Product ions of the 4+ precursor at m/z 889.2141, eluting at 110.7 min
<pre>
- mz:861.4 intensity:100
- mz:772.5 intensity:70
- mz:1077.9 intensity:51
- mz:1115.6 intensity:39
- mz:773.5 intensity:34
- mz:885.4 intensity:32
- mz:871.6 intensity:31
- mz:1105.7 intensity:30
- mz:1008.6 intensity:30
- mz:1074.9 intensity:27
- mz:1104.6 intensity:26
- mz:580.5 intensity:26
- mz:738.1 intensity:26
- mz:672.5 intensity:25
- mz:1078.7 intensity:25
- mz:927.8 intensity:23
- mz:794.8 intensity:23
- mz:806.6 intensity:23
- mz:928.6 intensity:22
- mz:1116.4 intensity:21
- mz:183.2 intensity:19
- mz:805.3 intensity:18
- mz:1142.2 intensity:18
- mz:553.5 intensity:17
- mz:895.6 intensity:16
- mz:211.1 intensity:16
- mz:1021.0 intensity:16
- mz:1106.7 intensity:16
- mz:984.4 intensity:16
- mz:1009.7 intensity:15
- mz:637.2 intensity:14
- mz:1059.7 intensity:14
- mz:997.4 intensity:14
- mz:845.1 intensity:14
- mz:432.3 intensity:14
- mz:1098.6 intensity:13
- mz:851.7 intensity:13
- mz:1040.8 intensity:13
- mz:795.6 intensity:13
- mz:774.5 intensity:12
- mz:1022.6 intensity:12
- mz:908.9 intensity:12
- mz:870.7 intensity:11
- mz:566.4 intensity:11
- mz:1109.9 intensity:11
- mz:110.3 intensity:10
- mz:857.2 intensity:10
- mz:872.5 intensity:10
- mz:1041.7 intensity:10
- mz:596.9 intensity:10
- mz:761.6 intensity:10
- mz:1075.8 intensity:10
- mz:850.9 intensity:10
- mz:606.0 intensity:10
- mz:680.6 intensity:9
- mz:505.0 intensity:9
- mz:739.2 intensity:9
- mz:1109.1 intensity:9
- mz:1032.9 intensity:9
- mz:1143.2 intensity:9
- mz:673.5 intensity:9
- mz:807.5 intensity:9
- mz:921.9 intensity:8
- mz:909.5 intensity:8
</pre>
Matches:
* LPLGNATQVQHLSDLLNMSDVVSLHVPENPSTK, probability 0.99
Chemical formula: C154H253N43O51S
Theoretical neutral mass: 3552.8246 Da
Explained intensity: 49%
Cleavages seen: 17 of 32
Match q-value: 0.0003
Residues whose order the peaks leave open: L1-P2, G4-A6, T7-Q10, S19-D20, V21-L24, P27-N29, P30-K33
Interpreted peaks:
- imm. H, 110.3
- a_2, 183.2
- b_2, 211.1
- y_4, 432.3
- y_9(2+), 505.0
- b_6, 566.4
- b_11(2+), 580.5
- b_12(2+), 637.2
- b_13(2+), 680.6
- b_14(2+), 738.1
- y_14(2+) or y_21(3+), 761.6
- y_7, 772.5
- y_7 13C, 773.5
- b_15(2+), 794.8
- y_15(2+), 805.3
- y_23(3+), 845.1
- b_16(2+), 850.9
- y_16(2+), 870.7
- y_8, 871.6
- y_8 13C, 872.5
- y_17(2+), 927.8
- y_18(2+), 984.4
- y_9, 1008.6
- y_9 13C, 1009.7
- b_10, 1022.6
- y_19(2+), 1040.8
- b_20(2+), 1074.9
- y_30(3+), 1077.9
- y_10-NH3, 1104.6

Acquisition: The digestion used trypsin. Acquired on Orbitrap Fusion with HCD. Fragment m/z values are accurate only to about 0.5.